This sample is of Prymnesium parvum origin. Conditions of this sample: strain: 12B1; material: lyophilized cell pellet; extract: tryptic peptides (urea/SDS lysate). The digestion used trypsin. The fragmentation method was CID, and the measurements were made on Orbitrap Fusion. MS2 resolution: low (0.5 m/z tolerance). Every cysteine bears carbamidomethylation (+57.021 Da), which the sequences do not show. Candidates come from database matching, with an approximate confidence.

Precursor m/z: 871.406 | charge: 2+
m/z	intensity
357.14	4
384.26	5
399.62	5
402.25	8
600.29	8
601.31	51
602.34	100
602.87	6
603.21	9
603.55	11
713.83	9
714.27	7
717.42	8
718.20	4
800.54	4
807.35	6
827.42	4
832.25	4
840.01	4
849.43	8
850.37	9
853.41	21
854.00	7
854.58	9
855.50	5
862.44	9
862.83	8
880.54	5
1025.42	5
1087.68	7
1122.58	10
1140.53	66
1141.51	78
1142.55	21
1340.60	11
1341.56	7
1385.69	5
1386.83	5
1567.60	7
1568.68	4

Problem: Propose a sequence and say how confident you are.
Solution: VTREDNFYDAEQVR
Certainty: 99%

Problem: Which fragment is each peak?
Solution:
357.14  b3
384.26  y3-H2O
402.25  y3
601.31  b5
602.34  y5
717.42  y6
880.54  y7
1025.42  b8
1122.58  b9-H2O
1140.53  b9
1141.51  y9
1142.55  y9 iso1
1340.60  b11
1341.56  b11 iso1
1385.69  y11
1386.83  y11 iso1
1567.60  b13
1568.68  b13 iso1

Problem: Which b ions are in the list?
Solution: b3, b5, b8, b9, b11 and b13.

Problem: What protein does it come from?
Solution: Clathrin heavy chain (AB1Y20_005212, A0AB34J4Q6), residues 148 to 161.